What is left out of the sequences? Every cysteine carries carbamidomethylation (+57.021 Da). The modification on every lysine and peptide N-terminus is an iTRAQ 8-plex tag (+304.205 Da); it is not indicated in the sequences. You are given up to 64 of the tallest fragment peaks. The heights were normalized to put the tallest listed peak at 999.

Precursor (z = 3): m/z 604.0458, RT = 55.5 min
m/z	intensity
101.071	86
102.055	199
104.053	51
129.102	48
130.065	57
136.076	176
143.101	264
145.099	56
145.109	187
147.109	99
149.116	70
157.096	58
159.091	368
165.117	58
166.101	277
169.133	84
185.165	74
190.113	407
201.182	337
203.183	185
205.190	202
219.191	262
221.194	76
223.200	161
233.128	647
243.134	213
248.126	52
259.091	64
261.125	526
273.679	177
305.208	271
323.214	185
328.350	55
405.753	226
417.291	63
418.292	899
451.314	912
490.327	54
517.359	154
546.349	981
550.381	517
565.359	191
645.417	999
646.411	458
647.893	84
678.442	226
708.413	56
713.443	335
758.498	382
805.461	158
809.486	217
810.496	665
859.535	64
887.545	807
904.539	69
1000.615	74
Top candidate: LQVLELPYVK - 99%
Molecular formula: C72[13C]14H144N18[15N]2O21; Monoisotopic mass: 1809.1225 Da; Error: -3.8 ppm; Share of listed intensity explained: 53%; Backbone bonds with an ion: 9 of 9; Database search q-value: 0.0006; Protein: Leukocyte elastase inhibitor (serpinB1, A0A4D6D1K8); Residues whose order the peaks leave open: none
Peak assignments: 101.071 (imm(Q)); 102.055 (imm(E)); 136.076 (imm(Y)); 243.134 (int(LE)); 305.208 (intact tag); 405.753 (y4(2+)); 418.292 (b1); 451.314 (y1); 546.349 (b2); 550.381 (y2); 645.417 (b3); 713.443 (y3); 758.498 (b4); 810.496 (y4); 887.545 (b5); 1000.615 (b6)

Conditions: Protease: trypsin. MS instrument: Q Exactive.